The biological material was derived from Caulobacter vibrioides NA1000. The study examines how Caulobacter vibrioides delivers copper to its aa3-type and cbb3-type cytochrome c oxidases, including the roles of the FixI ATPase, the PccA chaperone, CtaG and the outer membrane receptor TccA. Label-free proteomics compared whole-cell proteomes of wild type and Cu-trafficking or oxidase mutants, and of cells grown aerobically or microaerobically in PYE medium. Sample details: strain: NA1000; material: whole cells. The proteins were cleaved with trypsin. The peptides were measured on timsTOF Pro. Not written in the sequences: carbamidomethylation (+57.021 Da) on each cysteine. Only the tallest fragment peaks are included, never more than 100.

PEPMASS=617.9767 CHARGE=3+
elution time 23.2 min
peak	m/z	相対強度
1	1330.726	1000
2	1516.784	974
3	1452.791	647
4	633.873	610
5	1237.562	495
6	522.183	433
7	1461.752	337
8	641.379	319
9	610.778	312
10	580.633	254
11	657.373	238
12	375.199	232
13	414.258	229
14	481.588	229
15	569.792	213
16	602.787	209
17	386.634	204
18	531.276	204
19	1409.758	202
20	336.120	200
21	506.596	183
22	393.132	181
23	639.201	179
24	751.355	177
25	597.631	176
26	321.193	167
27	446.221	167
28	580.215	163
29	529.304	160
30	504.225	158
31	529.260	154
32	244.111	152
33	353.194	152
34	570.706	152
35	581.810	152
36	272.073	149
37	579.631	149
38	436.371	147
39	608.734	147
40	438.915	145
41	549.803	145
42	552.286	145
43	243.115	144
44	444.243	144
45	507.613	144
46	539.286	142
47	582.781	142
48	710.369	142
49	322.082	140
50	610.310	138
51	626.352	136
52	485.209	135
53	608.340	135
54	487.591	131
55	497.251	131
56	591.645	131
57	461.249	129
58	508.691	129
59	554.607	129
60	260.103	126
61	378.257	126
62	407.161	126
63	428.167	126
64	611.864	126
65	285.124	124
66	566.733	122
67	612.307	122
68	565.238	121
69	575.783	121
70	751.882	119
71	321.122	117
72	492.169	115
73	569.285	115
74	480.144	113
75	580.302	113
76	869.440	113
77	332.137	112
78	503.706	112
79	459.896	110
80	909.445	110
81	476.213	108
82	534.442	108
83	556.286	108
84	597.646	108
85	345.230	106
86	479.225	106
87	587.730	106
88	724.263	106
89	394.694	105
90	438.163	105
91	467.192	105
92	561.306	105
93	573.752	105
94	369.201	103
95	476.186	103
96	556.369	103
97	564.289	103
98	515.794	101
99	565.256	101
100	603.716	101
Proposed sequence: DGYGEPIKTADGGIM(ox)RR (fairly confident, 85%) / something else (doubtful, 15%)
Modified residues: oxidation on M15
Elemental formula: C77H126N24O27S
Calculated monoisotopic mass: 1850.8945 Da
Mass error: +7.4 ppm
Bonds covered: 6 of 16
Protein match: TonB-dependent receptor (CCNA_00210, A0A0H3C4Q2)
Residues whose order the peaks leave open: G2-Y3, G4-E5, P6-T9, A10-D11, G13-R17
Peaks accounted for: 336.12 [b3]; 353.19 [y6^2]; 414.26 [y3-64]; 446.22 [y8^2]; 522.18 [b5]; 552.29 [y10-17^2]; 565.26 [b11-18^2]; 579.63 [y16^3]; 602.79 [b12^2]; 608.34 [y11-18^2]; 612.31 [parent-17^3]; 626.35 [int(PIKTAD)]; 641.38 [y6-64]; 1330.73 [y12]; 1452.79 [y14-64]; 1516.78 [y14]